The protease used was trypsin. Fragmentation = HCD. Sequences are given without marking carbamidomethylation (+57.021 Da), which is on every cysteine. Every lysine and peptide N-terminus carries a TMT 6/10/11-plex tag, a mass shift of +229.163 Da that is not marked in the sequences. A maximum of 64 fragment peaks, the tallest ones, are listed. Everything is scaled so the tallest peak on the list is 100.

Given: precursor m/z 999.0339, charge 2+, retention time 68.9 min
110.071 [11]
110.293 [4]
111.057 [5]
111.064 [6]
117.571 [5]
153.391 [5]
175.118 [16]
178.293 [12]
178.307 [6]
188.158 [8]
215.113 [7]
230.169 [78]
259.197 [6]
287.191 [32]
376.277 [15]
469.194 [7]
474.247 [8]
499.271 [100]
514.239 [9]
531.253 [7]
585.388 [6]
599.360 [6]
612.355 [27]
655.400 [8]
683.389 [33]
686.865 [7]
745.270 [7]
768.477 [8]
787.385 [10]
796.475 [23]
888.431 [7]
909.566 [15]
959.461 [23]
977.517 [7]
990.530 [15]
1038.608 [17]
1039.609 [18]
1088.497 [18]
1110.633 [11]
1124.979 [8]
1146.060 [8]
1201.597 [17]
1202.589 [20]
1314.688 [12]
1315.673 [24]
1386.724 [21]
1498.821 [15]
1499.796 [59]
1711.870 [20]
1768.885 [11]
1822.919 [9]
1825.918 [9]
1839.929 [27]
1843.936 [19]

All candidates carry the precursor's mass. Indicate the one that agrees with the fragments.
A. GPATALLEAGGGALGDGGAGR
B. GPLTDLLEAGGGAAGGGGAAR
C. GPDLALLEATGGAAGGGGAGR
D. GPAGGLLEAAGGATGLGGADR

Answer: C, GPDLALLEATGGAAGGGGAGR.

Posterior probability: 0.99
Peak assignments: b3 = 499.271 | intact tag = 230.169 | b5 = 683.389 | b1 = 287.191 | b4 = 612.355 | y13 = 959.461 | b6 = 796.475 | y14 = 1088.497 | b8+i = 1039.609 | b8 = 1038.608 | y15 = 1201.597 | y1 = 175.118 | y18 = 1498.821 | b7 = 909.566 | p-NH3²⁺ = 990.530 | y16 = 1314.688 | y11 = 787.385 | y7-NH3 = 514.239 | b20 = 1822.919 | y6 = 474.247 | a5 = 655.400 | a6 = 768.477 | y2-NH3 = 215.113 | y12 = 888.431 | y7 = 531.253 | a1 = 259.197